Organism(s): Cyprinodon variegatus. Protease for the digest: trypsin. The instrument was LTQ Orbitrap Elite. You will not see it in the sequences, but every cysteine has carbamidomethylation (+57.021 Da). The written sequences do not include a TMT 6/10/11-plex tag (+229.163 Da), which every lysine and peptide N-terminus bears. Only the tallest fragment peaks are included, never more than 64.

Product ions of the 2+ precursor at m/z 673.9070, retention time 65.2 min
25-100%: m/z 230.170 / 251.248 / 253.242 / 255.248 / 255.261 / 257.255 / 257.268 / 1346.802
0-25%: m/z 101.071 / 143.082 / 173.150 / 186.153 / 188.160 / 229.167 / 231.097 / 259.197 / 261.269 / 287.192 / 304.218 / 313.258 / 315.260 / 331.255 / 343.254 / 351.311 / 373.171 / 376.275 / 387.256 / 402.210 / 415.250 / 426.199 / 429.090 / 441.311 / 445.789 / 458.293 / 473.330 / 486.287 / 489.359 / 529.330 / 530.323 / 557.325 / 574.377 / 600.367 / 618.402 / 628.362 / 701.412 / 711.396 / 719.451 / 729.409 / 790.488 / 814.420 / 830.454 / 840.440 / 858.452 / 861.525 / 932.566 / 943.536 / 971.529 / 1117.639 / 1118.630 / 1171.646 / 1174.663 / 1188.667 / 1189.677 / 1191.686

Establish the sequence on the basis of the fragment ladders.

The precursor m/z of 673.9070 at charge 2+ translates to a neutral mass of 1345.799 Da.

The y series is read from the C-terminus and starts from water plus a proton (19.018):
y1 376.275: +357.257 = K(+229.16)
y2 489.359: +113.084 = L/I
y3 618.402: +129.043 = E
y4 719.451: +101.049 = T
y5 790.488: +71.037 = A
y6 861.525: +71.037 = A
y7 932.566: +71.041 = A
From: last y ion; to: whole peptide (MH+); difference: 414.24 = tentatively A + N, or G + Q, after taking off the terminal +229.16, order unknown

b ladder as read from the N-terminus, with a proton (1.007) as the base:
b1 287.192: +286.185 = G with the terminal +229.16
b2 415.250: +128.058 = Q
b3 486.287: +71.037 = A
b4 557.325: +71.038 = A
b5 628.362: +71.037 = A
b6 729.409: +101.047 = T
b7 858.452: +129.043 = E
b8 971.529: +113.077 = L/I
Delta mass, final b ion to full peptide (MH+ minus water): 357.27 = K(+229.16)

The sequence assigned to this spectrum is GQAAATEIK, and its computed mass is 1345.797 Da. The mass differences alone cannot distinguish L from I.

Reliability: 99%
Marked peaks:
mz,ion
376.275,y(1) +K
489.359,y(2) +I
618.402,y(3) +E
719.451,y(4) +T
790.488,y(5) +A
861.525,y(6) +A
932.566,y(7) +A
287.192,b(1) +G
415.250,b(2) +Q
486.287,b(3) +A
557.325,b(4) +A
628.362,b(5) +A
729.409,b(6) +T
858.452,b(7) +E
971.529,b(8) +I
711.396,b(6)-H2O
840.440,b(7)-H2O
259.197,a(1)
387.256,a(2)
458.293,a(3)
529.330,a(4)
600.367,a(5)
701.412,a(6)
830.454,a(7)
943.536,a(8)
1346.802,precursor
373.171,internal AATE
101.071,imm Q
230.170,intact tag